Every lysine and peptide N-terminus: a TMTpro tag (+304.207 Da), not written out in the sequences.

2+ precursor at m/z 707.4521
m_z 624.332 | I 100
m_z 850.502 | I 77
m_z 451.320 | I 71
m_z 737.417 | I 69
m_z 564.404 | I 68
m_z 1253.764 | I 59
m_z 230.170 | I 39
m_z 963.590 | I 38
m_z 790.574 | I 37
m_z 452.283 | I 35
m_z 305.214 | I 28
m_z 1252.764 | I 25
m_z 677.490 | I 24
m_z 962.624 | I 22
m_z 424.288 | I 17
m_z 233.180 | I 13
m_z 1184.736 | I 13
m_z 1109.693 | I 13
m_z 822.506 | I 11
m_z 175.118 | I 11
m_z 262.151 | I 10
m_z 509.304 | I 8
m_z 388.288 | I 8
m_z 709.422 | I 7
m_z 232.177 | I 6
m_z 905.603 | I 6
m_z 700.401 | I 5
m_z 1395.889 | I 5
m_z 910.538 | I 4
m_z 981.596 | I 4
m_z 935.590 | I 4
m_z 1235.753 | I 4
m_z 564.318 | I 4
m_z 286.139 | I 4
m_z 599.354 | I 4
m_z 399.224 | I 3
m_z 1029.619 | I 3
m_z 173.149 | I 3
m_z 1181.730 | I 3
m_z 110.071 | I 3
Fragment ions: 451.320 [y1], 564.404 [y2], 677.490 [y3], 790.574 [y4], 905.603 [y5], 962.624 [y6], 452.283 [b1], 509.304 [b2], 624.332 [b3], 737.417 [b4], 850.502 [b5], 963.590 [b6], 424.288 [a1], 709.422 [a4], 822.506 [a5], 935.590 [a6], 286.139 [internal GDL], 399.224 [internal GDLI], 305.214 [tag ion]
ID: FGDLILK - 50%; FGDLLLK - 50%
The I/L forms fit the peaks equally well.
Observed mass: 1412.890 Da

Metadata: Organism: Mus musculus. The sample: strain: C57BL/6J; genotype: wild type; mixed in run: ages 6, 15, 24 and 30 months. The sample was digested using trypsin. Spectra from Orbitrap Fusion Lumos.